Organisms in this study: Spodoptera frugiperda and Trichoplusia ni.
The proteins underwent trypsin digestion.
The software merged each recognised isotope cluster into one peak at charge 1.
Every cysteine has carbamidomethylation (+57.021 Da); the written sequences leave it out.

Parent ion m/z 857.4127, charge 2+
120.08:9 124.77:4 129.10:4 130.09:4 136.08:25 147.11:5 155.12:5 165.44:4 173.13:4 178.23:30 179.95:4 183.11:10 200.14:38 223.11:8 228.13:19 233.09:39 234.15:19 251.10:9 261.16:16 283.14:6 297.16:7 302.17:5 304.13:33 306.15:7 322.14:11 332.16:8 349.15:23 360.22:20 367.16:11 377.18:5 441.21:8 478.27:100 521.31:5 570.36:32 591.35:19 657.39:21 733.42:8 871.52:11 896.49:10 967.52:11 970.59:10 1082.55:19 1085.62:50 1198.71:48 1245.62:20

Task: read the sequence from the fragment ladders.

The precursor at m/z 857.4127 with charge 2+ has a neutral mass of 1712.811 Da.

y series read C-terminus first; origin at water plus a proton (19.018):
y1 147.11: +128.09 = K
y2 234.15: +87.04 = S
y4 478.27: +244.12 = a gap consistent with F + P, or L/I + M
y5 591.35: +113.08 = L/I
y7 733.42: +142.07 = perhaps A + A
y8 896.49: +163.07 = Y
y9 967.52: +71.03 = A
y10 1082.55: +115.03 = D
y11 1245.62: +163.07 = Y
Subtracting the last y ion from MH+: 468.20 = an unassigned stretch

In the b series, reading runs from the N-terminus and begins at a proton (1.007):
b2 251.10: +250.09 = a gap consistent with S + Y
b3 322.14: +71.04 = A

Given the precursor mass, the b ion at 322.14 and the y ion at 1245.62 break bonds that are 147.07 apart: F

These singly charged ions give only part of the sequence: (250.09 Da)AFYDAY(142.07 Da)L(244.12 Da)SK. L is written for L/I.

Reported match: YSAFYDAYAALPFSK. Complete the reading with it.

- YS: calculated 250.095, observed 250.09
- AA: calculated 142.074, observed 142.07
- PF: calculated 244.121, observed 244.12
Its calculated mass is 1712.809 Da, and the precursor gives 1712.811.

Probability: 0.99
Fragment matches:
y4: 478.27
b2-H2O: 233.09
b3-H2O: 304.13
imm. Y: 136.08
y11: 1245.62
y2: 234.15
y10: 1082.55
y5: 591.35
y9: 967.52
b3: 322.14
y8: 896.49
b2: 251.10
imm. F: 120.08
a2: 223.11
int. PFS: 332.16
y7: 733.42
y1: 147.11
y1-H2O: 129.10
y1-NH3: 130.09